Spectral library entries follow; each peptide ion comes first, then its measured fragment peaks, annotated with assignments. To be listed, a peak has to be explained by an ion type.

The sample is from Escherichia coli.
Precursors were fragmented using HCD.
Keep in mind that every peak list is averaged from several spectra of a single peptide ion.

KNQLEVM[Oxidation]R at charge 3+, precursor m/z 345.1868
72.0810 513 immonium V
84.0446 187 immonium E-H2O
84.0809 228 immonium K-NH3
86.0966 999 immonium L/I
101.0712 72 immonium Q
102.0551 298 immonium E
158.0925 70 y1-NH3+
175.1189 377 y1+
186.1055 28 b3++
211.1135 27 y3++
226.1179 37 b2-NH3+
243.1084 41 internal NQ
243.1438 47 b2+
258.1566 127 y2-CH4SO+
322.1543 105 y2+
353.1932 53 b3-H2O+
354.1765 135 b3-NH3+
357.2243 251 y3-CH4SO+
371.2045 180 b3+
421.2222 153 y3+
467.2635 44 b4-NH3+
484.2867 48 b4+
486.2660 137 y4-CH4SO+
532.2583 71 y4-H2O+
550.2695 55 y4+
Assignment confidence: confident

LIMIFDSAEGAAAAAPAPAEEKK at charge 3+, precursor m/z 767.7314
104.0535 98 immonium M
120.0813 125 immonium F
129.1027 120 y1-H2O+
130.0867 49 y1-NH3+
143.0819 47 internal AA
147.1132 85 y1+
199.1810 999 a2+
214.1191 39 internal AAA
227.1759 897 b2+
275.2083 60 y2+
298.1405 64 internal PAE
350.1355 46 internal FDS
351.1959 46 y6++
358.2166 291 b3+
404.2513 44 y3+
427.1831 100 internal PAEE
435.2411 82 y8++
466.2312 41 internal PAPAE
471.3006 48 b4+
533.2939 41 y4+
555.2785 115 internal PAEEK
595.2734 70 internal PAPAEE
701.3849 498 y6+
741.3802 45 y16++
772.4217 75 y7+
869.4746 928 y8+
915.9491 89 y19++
940.5122 335 y9+
972.4920 39 y20++
1011.5491 307 y10+
1038.0112 52 y21++
1038.5154 73 y21++ 13C
1077.5303 53 b10+
1082.5863 268 y11+
1148.5688 39 b11+
1153.6240 239 y12+
1224.6604 64 y13+
1281.6827 181 y14+
1410.7242 77 y15+
Assignment confidence: confident